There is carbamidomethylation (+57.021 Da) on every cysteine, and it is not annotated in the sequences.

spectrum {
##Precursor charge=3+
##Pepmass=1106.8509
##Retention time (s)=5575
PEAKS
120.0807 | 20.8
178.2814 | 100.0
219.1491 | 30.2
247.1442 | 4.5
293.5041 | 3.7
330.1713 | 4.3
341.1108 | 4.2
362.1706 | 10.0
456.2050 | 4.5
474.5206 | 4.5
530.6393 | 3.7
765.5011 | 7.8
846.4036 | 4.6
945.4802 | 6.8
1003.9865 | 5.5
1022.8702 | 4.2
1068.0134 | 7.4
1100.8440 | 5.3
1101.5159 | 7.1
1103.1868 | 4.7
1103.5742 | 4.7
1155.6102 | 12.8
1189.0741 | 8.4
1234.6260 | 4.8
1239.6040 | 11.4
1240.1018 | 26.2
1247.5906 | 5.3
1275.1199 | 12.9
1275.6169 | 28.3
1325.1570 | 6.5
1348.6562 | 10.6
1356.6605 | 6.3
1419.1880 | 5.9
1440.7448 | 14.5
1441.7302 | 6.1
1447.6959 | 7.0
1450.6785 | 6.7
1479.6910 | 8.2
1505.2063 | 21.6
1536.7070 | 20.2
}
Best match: FVDGGM[+15.9949]FATELEYMRDPSTPLVDLNSNQR, probable
Elemental formula: C143H220N38O49S2
Monoisotopic mass: 3317.5333 Da
Intensity explained: 51%
Backbone bonds with an ion: 12 of 28
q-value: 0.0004
From protein: Phosphoinositide 3-kinase regulatory subunit 4 (PIK3R4, Q99570)
Protein's organism: Homo sapiens
Neutral mass: 3317.531 Da
Ions assigned:
  846.4036 y7
  945.4802 y8
  1155.6102 y10
  1440.7448 y13
  1068.0134 y18^2+
  1189.0741 y20^2+
  1239.6040 y21^2+
  1275.1199 y22^2+
  1348.6562 y23^2+
  1450.6785 y25^2+
  1536.7070 y27^2+
  247.1442 b2
  362.1706 b3
  219.1491 a2
  1100.8440 prec-H2O^3+
  120.0807 imm. F
  1240.1018 y21^2+ M+1
  1275.6169 y22^2+ M+1

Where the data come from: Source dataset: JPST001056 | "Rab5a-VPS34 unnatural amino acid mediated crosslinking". The sample under study is from Homo sapiens. Recombinant Rab5a(Q79L, S84BrCO6K)-GTP incubated with VPS34 or complex II; crosslinked product excised from SDS-PAGE gel (~126 kDa), in-gel digested; LC-MS/MS on Orbitrap Fusion Lumos for crosslink identification. The sample: material: SDS-PAGE gel band of crosslinked product (~126 kDa); treatment: crosslinking with Rab5a(Q79L)-GTP carrying BrCO6K at position 84; crosslinking partner: VPS34 complex II. Protein cleavage by trypsin. Spectra from Orbitrap Fusion Lumos.